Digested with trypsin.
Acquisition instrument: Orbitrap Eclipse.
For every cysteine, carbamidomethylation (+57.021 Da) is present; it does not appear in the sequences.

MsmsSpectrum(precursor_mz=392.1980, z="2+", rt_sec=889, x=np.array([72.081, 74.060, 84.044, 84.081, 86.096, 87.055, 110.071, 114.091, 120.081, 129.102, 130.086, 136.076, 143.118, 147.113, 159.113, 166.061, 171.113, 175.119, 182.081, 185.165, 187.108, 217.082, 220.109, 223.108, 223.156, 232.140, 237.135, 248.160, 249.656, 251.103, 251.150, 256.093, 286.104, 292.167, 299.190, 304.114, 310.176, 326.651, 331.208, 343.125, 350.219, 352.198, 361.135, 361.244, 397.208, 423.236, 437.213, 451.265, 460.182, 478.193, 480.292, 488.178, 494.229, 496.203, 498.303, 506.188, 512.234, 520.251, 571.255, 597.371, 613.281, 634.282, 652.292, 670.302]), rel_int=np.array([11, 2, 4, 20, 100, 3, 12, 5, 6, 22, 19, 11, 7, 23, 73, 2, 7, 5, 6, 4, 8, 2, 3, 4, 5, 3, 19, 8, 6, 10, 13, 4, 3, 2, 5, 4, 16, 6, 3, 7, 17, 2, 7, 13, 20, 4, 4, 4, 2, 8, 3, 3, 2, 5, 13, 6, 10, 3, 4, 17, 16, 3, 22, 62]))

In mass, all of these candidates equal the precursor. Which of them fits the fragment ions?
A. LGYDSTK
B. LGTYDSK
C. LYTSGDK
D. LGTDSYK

LGTDSYK (D). b and y ions matched to peaks: 5 for A, 5 for B, 2 for C and 7 for D.

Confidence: almost certain
Assigned peaks: 147.113 (y1 +K), 310.176 (y2 +Y), 397.208 (y3 +S), 512.234 (y4 +D), 613.281 (y5 +T), 670.302 (y6 +G), 171.113 (b2 +LG), 129.102 (y1-H2O), 130.086 (y1-NH3), 292.167 (y2-H2O), 494.229 (y4-H2O), 652.292 (y6-H2O), 326.651 (y6-H2O^2+), 143.118 (a2), 217.082 (int TD), 223.108 (int SY-CO), 251.103 (int SY), 286.104 (int TDS-H2O), 304.114 (int TDS), 361.135 (int GTDS), 74.060 (T immonium), 84.081 (K-NH3 immonium), 86.096 (L/I immonium), 136.076 (Y immonium)